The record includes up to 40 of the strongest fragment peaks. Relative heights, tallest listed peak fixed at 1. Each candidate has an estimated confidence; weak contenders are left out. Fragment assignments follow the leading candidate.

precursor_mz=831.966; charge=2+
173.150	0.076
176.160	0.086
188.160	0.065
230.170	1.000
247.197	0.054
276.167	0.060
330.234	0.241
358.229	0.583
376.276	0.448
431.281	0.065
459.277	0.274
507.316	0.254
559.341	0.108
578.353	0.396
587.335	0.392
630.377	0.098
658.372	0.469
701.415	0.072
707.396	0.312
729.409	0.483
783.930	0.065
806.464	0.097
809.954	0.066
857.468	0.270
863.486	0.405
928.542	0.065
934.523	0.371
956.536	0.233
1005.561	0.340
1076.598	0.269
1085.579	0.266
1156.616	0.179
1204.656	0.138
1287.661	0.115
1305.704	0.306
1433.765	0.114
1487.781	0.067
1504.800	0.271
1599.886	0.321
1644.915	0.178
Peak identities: {"y1": 376.276, "y2": 507.316, "y3": 578.353, "y4": 707.396, "y5": 806.464, "y6": 863.486, "y7": 934.523, "y8": 1005.561, "y9": 1076.598, "y10": 1204.656, "y11": 1305.704, "b1": 358.229, "b2": 459.277, "b3": 587.335, "b4": 658.372, "b5": 729.409, "b7": 857.468, "b8": 956.536, "b9": 1085.579, "b10": 1156.616, "b11": 1287.661, "a1": 330.234, "a2": 431.281, "a3": 559.341, "a4": 630.377, "a5": 701.415, "a8": 928.542, "cleaved tag": 230.170}
Best match: [+229.1629]-QTQAAAGVEAMK[+229.1629]
Chance of being right: 99%
Monoisotopic mass: 1661.9176 Da
Share of listed intensity explained: 85%
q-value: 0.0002
Residues the ladder does not order: none

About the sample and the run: Taxon: Staphylococcus aureus. Sample conditions: tmt mix: ticagrelor doses and temperatures (2D thermal proteome profiling). Digestion was done with trypsin. The mass spectrometer used for acquisition was Q Exactive.